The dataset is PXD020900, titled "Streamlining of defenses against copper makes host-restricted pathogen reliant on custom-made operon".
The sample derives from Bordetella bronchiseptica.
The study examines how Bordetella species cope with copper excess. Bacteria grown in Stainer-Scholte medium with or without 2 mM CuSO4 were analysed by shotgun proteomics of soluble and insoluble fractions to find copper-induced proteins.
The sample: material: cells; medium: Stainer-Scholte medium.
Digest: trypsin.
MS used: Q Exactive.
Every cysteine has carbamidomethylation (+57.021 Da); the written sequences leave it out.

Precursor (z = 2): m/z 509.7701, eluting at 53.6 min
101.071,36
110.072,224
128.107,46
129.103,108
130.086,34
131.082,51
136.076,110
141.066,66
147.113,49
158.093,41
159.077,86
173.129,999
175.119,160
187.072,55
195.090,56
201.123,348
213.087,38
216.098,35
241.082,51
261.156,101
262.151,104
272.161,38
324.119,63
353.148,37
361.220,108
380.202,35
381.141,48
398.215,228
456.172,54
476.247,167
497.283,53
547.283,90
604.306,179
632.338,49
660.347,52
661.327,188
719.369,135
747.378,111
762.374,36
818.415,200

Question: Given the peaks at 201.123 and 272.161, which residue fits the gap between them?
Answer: Subtraction gives 71.038, which matches the residue mass of alanine (A) (71.037).

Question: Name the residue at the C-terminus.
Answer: Arginine (R)

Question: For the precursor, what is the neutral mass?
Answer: 1017.526 Da. Working: subtract the proton mass 1.00728 from the m/z, then multiply by 2.

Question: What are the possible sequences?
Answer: LSAAM[+15.9949]APVSR
Est. probability: 99%

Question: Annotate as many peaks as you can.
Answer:
131.082  internal-SA-CO
141.066  internal-SA-H2O
158.093  y1-NH3
159.077  internal-SA
173.129  a2
175.119  y1
201.123  b2
262.151  y2
272.161  b3
361.220  y3
747.378  y7
818.415  y8